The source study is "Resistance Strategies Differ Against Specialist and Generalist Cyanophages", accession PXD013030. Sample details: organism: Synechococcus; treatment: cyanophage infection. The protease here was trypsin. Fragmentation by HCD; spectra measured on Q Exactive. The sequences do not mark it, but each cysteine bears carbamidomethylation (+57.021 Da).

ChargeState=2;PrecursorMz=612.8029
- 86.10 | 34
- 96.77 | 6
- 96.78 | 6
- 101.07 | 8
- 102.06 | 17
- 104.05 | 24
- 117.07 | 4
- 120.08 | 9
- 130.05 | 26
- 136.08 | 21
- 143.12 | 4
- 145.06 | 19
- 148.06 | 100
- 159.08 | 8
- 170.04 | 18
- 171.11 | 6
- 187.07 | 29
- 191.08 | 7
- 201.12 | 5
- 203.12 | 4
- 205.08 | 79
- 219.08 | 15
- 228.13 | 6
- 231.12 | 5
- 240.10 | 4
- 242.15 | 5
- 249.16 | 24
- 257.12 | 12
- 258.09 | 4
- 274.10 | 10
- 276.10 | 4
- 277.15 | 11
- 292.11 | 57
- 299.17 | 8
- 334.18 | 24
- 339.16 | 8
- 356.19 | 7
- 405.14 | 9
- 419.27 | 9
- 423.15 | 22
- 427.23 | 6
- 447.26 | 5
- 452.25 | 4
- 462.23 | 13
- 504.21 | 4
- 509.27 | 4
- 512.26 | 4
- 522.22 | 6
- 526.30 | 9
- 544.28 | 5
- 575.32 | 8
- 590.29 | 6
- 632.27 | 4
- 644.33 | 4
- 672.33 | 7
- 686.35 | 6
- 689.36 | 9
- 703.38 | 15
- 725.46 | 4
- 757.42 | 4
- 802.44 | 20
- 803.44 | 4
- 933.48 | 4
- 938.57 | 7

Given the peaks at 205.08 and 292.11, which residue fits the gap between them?
The two peaks differ by 87.03; this matches serine (S), residue mass 87.03.

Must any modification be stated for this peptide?
No, none to report.

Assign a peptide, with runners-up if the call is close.
IYGLQQVMSGE 0.99

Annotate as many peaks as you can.
| m/z | ion |
|---|---|
| 86.10 | imm(L/I) |
| 101.07 | imm(Q) |
| 102.06 | imm(E) |
| 104.05 | imm(M) |
| 117.07 | SG-CO internal |
| 130.05 | y1-H2O |
| 136.08 | imm(Y) |
| 143.12 | GL-CO internal |
| 145.06 | SG internal |
| 148.06 | y1 |
| 171.11 | GL internal |
| 187.07 | y2-H2O |
| 191.08 | MS-CO internal |
| 203.12 | VM-CO internal |
| 205.08 | y2 |
| 219.08 | MS internal |
| 228.13 | QV internal |
| 231.12 | VM internal |
| 242.15 | LQ internal |
| 249.16 | a2 |
| 257.12 | QQ internal |
| 258.09 | MSG-H2O internal |
| 274.10 | y3-H2O |
| 276.10 | MSG internal |
| 277.15 | b2 |
| 292.11 | y3 |
| 299.17 | GLQ internal |
| 334.18 | b3 |
| 356.19 | QQV internal |
| 405.14 | y4-H2O |
| 419.27 | a4 |
| 423.15 | y4 |
| 427.23 | GLQQ internal |
| 447.26 | b4 |
| 462.23 | YGLQ internal |
| 504.21 | y5-H2O |
| 522.22 | y5 |
| 575.32 | b5 |
| 632.27 | y6-H2O |
| 686.35 | b6-NH3 |
| 703.38 | b6 |
| 802.44 | b7 |

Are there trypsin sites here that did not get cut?
No site was missed.

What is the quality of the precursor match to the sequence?
Expected m/z 612.8001; deviation +4.6 ppm.

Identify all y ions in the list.
y1, y2, y3, y4 and y5.